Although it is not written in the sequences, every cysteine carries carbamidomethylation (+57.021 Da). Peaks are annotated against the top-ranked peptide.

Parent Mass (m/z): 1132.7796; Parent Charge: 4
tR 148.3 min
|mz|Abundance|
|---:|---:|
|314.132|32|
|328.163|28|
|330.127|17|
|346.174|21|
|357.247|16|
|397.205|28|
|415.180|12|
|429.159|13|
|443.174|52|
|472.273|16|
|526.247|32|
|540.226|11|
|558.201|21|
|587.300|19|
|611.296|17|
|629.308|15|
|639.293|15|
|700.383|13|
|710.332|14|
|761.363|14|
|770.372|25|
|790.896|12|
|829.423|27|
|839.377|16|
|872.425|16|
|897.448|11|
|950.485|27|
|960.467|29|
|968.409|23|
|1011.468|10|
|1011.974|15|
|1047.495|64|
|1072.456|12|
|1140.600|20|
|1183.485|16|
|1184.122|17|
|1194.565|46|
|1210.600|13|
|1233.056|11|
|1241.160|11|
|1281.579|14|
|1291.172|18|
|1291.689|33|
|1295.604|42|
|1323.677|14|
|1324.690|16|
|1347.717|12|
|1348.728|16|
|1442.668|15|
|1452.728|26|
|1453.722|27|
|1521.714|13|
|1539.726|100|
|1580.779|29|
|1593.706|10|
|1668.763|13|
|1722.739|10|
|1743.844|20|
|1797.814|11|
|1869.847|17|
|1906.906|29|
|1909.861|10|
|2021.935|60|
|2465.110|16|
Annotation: 1539.726 [y13], 1047.495 [y9], 2021.935 [b17], 443.174 [int PTDE], 1194.565 [y10], 1295.604 [y11], 526.247 [int PVAEE], 314.132 [int DPT], 1906.906 [b16], 960.467 [y8], 1580.779 [b14], 397.205 [int EPVA], 328.163 [int PFT-H2O], 829.423 [y7], 950.485 [b9], 1453.722 [b13 13C], 1452.728 [b13], 770.372 [y13++], 346.174 [int PFT], 1743.844 [b15], 587.300 [y5], 611.296 [b6-H2O], 330.127 [int EEA], 357.247 [y3], 872.425 [b15++], 1324.690 [b12 13C], 472.273 [y4], 1011.974 [b17++ 13C], 629.308 [b6], 1442.668 [y12], 639.293 [int PTDEPV], 1323.677 [b12], 761.363 [y13-H2O++], 700.383 [y6], 1668.763 [y14], 429.159 [int DPTD], 1210.600 [b11], 1521.714 [y13-H2O], 790.896 [b14++], 540.226 [int PTDEP], 1797.814 [y15], 1011.468 [b17++]
Likeliest peptide: ISVEEALAHPYLEQYYDPTDEPVAEEPFTFSMELDDLPK
Conf.: 99%
Molecular formula: C206H299N43O70S
Calculated mass: 4527.0880 Da
Error: +0.3 ppm
Intensity explained: 76%
Bond coverage: 22 of 38
Species: Sparus aurata
Precursor neutral mass: 4527.089 Da
Residues the ladder does not order: I1-A6, L7-H9, P10-Y11, P18-A24, L37-K39

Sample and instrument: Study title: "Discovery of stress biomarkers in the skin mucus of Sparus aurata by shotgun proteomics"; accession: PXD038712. The sample was obtained from Sparus aurata. Conditions of this sample: material: skin mucus; treatment: hypoxia. The proteins were cleaved with trypsin. Analysis was carried out on Q Exactive.